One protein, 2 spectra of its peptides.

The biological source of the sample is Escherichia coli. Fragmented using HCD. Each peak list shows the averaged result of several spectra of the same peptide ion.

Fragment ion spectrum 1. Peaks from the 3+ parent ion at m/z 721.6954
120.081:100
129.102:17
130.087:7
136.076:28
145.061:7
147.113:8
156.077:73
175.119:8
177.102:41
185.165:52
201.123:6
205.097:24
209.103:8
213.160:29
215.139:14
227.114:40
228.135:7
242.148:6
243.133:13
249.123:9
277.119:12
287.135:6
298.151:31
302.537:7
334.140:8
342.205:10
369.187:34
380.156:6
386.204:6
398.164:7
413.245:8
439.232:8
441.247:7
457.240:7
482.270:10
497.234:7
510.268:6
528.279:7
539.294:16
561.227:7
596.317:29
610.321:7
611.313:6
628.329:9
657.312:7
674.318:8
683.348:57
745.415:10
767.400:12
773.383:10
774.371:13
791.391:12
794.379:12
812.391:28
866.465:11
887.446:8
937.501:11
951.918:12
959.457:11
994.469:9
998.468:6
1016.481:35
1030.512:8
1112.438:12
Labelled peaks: 120.081 [imm(F)]; 136.076 [imm(Y)]; 145.061 [internal SG]; 156.077 [y1]; 177.102 [internal GF-CO]; 185.165 [a2]; 201.123 [internal LS]; 205.097 [internal GF]; 209.103 [y2-H2O]; 213.160 [b2]; 215.139 [internal IE-CO]; 227.114 [y2]; 228.135 [internal GGL]; 242.148 [internal GLA]; 243.133 [internal IE]; 249.123 [internal FE-CO]; 277.119 [internal FE]; 287.135 [internal ANT]; 298.151 [y3]; 334.140 [internal GFE]; 342.205 [b3]; 369.187 [y4]; 413.245 [b4]; 482.270 [y5]; 539.294 [y6]; 596.317 [y7]; 610.321 [b6-H2O]; 628.329 [b6]; 683.348 [y8]; 773.383 [b7-H2O]; 774.371 [b7-NH3]; 791.391 [b7]; 794.379 [y9-H2O]; 812.391 [y9]; 887.446 [b8-NH3]; 959.457 [y10]; 998.468 [y11-H2O]; 1016.481 [y11]; 1030.512 [b10-H2O]
Putative IDs:
- VIEANTYLSGVGFESGGLAAAH (secure)

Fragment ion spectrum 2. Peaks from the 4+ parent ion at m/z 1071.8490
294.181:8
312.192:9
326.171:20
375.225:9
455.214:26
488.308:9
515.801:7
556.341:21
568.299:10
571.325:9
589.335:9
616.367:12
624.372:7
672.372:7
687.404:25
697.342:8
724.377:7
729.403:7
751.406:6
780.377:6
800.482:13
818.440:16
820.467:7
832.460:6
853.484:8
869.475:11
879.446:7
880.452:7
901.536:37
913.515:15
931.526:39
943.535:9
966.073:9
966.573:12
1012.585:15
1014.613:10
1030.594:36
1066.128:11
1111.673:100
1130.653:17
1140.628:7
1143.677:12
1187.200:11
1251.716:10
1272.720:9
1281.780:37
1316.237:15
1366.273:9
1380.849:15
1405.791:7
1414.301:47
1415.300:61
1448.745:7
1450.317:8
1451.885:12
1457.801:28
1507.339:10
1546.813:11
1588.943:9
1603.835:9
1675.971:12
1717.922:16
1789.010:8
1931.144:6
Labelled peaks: 294.181 [internal PIT-H2O]; 312.192 [internal PIT]; 326.171 [internal PVE]; 375.225 [y3]; 455.214 [internal PVEE]; 488.308 [y4]; 556.341 [y10++]; 568.299 [internal PVEEI]; 571.325 [b6-H2O]; 589.335 [b6]; 616.367 [y5]; 624.372 [internal PITLAQ]; 672.372 [b7-H2O]; 687.404 [y6]; 697.342 [internal PVEEIE]; 800.482 [y7]; 818.440 [b8]; 901.536 [y8]; 913.515 [b9-H2O]; 931.526 [b9]; 966.073 [y19++]; 966.573 [y19++ isotope]; 1012.585 [b10-H2O]; 1014.613 [y9]; 1030.594 [b10]; 1066.128 [y21++]; 1111.673 [y10]; 1130.653 [y22++]; 1143.677 [b11]; 1187.200 [y23++]; 1251.716 [y24++]; 1272.720 [b12]; 1281.780 [y12]; 1316.237 [y25++]; 1380.849 [y13]; 1405.791 [y27-NH3++]; 1414.301 [y27++]; 1451.885 [y14]; 1457.801 [b14]; 1588.943 [y15]; 1675.971 [y16]; 1931.144 [y19]
Putative IDs:
- VAFGTLTQLVLENAPVEEIETVAALSHAVGLPITLAQLDIK (secure)

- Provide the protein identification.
  Glycerol dehydrogenase (gldA, P0A9S5).

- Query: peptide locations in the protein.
  VIEANTYLSGVGFESGGLAAAH (233-254), VAFGTLTQLVLENAPVEEIETVAALSHAVGLPITLAQLDIK (275-315).

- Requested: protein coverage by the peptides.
  Covered: 63 of 367 residues = 17%.